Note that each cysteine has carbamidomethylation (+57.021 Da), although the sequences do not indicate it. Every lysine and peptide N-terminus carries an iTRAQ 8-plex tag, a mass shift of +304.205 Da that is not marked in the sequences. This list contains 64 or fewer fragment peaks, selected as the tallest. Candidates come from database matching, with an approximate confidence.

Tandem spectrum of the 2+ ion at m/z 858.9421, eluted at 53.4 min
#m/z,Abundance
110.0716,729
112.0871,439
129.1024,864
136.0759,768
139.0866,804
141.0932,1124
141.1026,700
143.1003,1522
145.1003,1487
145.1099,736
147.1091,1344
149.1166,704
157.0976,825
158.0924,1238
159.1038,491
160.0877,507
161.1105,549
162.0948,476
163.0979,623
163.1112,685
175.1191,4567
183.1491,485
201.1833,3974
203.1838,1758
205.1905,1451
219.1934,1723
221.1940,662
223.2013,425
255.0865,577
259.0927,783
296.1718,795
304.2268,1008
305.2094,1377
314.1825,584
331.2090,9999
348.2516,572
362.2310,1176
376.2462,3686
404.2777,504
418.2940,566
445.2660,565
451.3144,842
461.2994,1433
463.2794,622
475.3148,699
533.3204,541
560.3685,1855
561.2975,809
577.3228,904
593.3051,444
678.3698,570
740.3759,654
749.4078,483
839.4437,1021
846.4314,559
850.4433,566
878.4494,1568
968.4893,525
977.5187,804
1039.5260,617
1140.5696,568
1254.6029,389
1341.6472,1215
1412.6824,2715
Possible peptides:
1. ASNTAEVFFDGVR (0.99)
Mods: only the fixed ones | Molecular formula: C69[13C]7H117N20[15N]O24 | Matched intensity: 46% | Backbone bonds with an ion: 10 of 12 | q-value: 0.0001 | Protein: Very long-chain specific acyl-CoA dehydrogenase, mitochondrial (ACADVL, P49748) | Protein positions: 304-316 | Measured neutral mass: 1715.870 Da | Stretches of unproven order: F9-D10, G11-V12
Fragment ions: 112.0871: immonium R-17, 129.1024: int. GV-28, 157.0976: int. GV, 158.0924: y1-17, 175.1191: y1, 314.1825: y3-17, 331.2090: y3, 348.2516: a1, 376.2462: b1, 445.2660: b2-18, 463.2794: b2, 577.3228: b3, 593.3051: y5, 678.3698: b4, 740.3759: y6, 749.4078: b5, 839.4437: y7, 850.4433: precursor-17^2, 878.4494: b6, 968.4893: y8, 977.5187: b7, 1039.5260: y9, 1140.5696: y10, 1254.6029: y11, 1341.6472: y12

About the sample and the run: Material from Homo sapiens was analysed. Tissue ground in liquid nitrogen, extracted in SDS/DTT/Tris buffer at 95 °C with sonication, tryptic digestion, iTRAQ labelling, LC-MS/MS on a Q Exactive. Sample details: material: uterosacral ligament connective tissue. The digestion used trypsin. What were the spectra measured on? Q Exactive.